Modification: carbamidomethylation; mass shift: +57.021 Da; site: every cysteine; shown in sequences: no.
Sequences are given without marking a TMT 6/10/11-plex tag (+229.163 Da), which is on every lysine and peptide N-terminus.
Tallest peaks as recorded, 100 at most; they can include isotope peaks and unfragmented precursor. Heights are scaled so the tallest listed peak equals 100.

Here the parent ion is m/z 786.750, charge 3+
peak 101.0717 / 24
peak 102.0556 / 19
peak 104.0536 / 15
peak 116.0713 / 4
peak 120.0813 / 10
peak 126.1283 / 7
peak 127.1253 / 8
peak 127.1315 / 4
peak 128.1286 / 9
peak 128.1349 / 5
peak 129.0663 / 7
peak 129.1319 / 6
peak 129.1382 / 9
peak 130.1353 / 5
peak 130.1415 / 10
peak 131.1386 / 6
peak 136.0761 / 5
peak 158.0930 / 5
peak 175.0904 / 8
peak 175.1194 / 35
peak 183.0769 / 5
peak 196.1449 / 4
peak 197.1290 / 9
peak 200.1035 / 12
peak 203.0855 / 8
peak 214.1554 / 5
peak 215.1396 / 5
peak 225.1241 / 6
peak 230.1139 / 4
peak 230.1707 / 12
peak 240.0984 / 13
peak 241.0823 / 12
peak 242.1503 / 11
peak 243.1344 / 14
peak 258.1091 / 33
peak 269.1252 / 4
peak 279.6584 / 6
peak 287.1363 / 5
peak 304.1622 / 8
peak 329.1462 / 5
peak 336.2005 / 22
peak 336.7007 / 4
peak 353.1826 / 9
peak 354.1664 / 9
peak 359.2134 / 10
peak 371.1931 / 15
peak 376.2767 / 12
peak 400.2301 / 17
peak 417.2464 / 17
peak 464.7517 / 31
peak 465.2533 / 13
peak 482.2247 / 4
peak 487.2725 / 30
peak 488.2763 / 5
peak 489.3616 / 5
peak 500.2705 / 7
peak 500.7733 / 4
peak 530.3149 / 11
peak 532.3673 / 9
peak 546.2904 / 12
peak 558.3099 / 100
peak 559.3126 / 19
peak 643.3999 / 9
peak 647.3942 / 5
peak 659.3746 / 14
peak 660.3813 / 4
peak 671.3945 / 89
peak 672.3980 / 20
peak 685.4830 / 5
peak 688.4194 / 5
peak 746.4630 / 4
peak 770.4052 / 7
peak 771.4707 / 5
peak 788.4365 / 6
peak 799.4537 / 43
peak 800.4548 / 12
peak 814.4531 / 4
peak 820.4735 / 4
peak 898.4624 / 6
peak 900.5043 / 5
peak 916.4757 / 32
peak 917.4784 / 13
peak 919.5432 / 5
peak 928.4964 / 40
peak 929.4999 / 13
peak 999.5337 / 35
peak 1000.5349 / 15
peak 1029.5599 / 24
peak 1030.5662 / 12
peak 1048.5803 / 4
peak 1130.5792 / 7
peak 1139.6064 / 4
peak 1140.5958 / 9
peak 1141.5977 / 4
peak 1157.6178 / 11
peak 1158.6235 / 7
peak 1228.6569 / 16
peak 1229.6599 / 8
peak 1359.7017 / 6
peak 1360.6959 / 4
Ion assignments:
- y(1) +R, 175.1194
- y(2) +E, 304.1622
- y(3) +L, 417.2464
- y(4) +E, 546.2904
- y(5) +L, 659.3746
- y(7) +EQ, 916.4757
- y(8) +L, 1029.5599
- y(9) +Q, 1157.6178
- y(10) +A, 1228.6569
- y(11) +M, 1359.7017
- b(1) +E, 359.2134
- b(2) +Q, 487.2725
- b(3) +A, 558.3099
- b(4) +L, 671.3945
- b(5) +Q, 799.4537
- b(6) +E, 928.4964
- b(7) +A, 999.5337
- b(8) +M, 1130.5792
- y(1)-17, 158.0930
- y(2)-17, 287.1363
- y(6)-17, 770.4052
- y(7)-18, 898.4624
- y(9)-18, 1139.6064
- y(9)-17, 1140.5958
- a(3), 530.3149
- a(4), 643.3999
- a(6), 900.5043
- internal AM-28, 175.0904
- internal QA, 200.1035
- internal AM, 203.0855
- internal LQ-28, 214.1554
- internal LE-28, 215.1396
- internal LE-18, 225.1241
- internal QE-28, 230.1139
- internal QE-18, 240.0984
- internal LQ, 242.1503
- internal LE, 243.1344
- internal QE, 258.1091
- internal QEA, 329.1462
- internal LQE-18, 353.1826
- internal LQE, 371.1931
- immonium Q, 101.0717
- immonium E, 102.0556
- immonium M, 104.0536
- whole tag, 230.1707
- reporter ion, 126.1283
- reporter ion, 127.1253
- reporter ion, 127.1315
- reporter ion, 128.1286
- reporter ion, 128.1349
- reporter ion, 129.1319
- reporter ion, 129.1382
- reporter ion, 130.1353
- reporter ion, 130.1415
- reporter ion, 131.1386
- b(2) M+1, 488.2763
- b(3) M+1, 559.3126
- y(5) M+1, 660.3813
- b(4) M+1, 672.3980
- b(5) M+1, 800.4548
- y(7) M+1, 917.4784
- b(6) M+1, 929.4999
- b(7) M+1, 1000.5349
- y(8) M+1, 1030.5662
- y(9)-17 M+1, 1141.5977
- y(9) M+1, 1158.6235
- y(10) M+1, 1229.6599
- y(11) M+1, 1360.6959
Interpretation: EQALQEAMAQLEQLELER (99%)
Mods: only the fixed ones | Molecular formula: C97[13C]4H169N26[15N]O35S | Explained intensity: 80% | Bond coverage: 16 of 17 | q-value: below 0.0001 | Species: Mus musculus | Neutral mass: 2357.228 Da | Order taken from the database: E12-Q13

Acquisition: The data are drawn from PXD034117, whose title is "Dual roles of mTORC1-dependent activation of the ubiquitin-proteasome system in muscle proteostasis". organism=Mus musculus. Conditions of this sample: material: skeletal muscle. Digestion enzyme: trypsin. Mass spectrometer: Q Exactive HF.